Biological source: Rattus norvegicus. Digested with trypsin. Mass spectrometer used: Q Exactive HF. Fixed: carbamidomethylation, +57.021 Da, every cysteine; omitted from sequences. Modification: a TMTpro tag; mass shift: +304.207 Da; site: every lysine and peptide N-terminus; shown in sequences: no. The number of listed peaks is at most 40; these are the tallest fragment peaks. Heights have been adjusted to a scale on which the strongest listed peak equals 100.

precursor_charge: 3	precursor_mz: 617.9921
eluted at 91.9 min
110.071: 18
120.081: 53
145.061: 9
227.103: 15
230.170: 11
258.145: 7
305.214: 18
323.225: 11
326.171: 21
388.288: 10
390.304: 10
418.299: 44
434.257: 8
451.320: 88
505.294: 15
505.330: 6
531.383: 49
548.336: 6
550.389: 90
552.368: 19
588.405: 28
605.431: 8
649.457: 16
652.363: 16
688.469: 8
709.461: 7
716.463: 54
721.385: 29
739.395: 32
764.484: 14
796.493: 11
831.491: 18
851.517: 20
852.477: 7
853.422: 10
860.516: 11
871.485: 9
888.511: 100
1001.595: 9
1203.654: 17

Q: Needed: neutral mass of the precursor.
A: Subtract 1.00728 from the m/z and multiply the result by 3: 1850.954 Da.

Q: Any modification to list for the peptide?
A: No, none to report.

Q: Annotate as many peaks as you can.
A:
* 120.081 = imm(F)
* 305.214 = intact tag
* 434.257 = b1
* 505.294 = b2
* 652.363 = b3
* 721.385 = b4-H2O
* 739.395 = b4
* 852.477 = b5
* 853.422 = y5

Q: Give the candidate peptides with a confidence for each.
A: EAFSLFDKDGD, 0.99

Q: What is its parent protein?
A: Calmodulin-1 (Calm1, P0DP29), residues 15 to 25 (shared; other genes: 4).

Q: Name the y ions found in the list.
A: y5.

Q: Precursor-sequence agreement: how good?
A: Calculated m/z 617.9922 implies an error of -0.1 ppm.

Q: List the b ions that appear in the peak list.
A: b1, b2, b3, b4 and b5.